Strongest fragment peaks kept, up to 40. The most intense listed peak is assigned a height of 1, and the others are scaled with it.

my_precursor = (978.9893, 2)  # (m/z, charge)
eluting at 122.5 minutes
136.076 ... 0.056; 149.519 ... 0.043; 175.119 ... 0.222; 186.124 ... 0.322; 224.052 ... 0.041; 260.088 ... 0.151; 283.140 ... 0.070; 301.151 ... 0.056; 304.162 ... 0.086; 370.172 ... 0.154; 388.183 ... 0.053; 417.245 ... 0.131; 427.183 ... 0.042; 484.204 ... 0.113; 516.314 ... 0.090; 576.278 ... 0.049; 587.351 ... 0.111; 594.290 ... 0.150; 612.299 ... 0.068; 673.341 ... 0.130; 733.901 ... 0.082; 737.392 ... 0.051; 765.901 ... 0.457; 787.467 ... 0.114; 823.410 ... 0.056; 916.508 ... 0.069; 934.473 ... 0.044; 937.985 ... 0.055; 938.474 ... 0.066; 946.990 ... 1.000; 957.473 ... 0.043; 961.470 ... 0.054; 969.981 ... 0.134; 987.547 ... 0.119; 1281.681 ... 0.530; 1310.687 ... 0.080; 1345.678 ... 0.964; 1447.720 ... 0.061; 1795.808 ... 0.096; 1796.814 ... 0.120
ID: [Gln->pyro-Glu]-QLSDGKPNM[Oxidation]AETVAVIER - confident, 99%
Modifications: cyclisation to pyroglutamate on the N-terminus and oxidation on M9
Formula: C82H137N23O30S
Monoisotopic mass: 1955.9622 Da
Source protein: Karst, isoform E (kst, A8JNJ6)
Location: 1302-1319
Taxon: Drosophila melanogaster
Neutral mass: 1955.964 Da
Order taken from the database: Q1-D4, P7-M9, T12-V13
Identified fragments:
175.12,y1
304.16,y2
417.25,y3
516.31,y4
587.35,y5
787.47,y7
916.51,y8
987.55,y9
1345.68,y12
673.34,y12^2
737.39,y13^2
765.90,y14^2
427.18,b4
484.20,b5
612.30,b6
1281.68,y12-CH4SO
733.90,y14-CH4SO^2
594.29,b6-H2O
946.99,precursor-CH4SO^2
969.98,precursor-H2O^2
186.12,GK internal
260.09,SDG internal
301.15,DGK internal
388.18,SDGK internal

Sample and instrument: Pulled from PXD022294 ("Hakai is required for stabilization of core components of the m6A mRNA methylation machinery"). This one is from Drosophila melanogaster. Sample details: strain: S2R+; material: cells; genotype: control knockdown (lacZ dsRNA). Proteins were cut into peptides with trypsin. Spectra from Q Exactive Plus, fragmentation method HCD.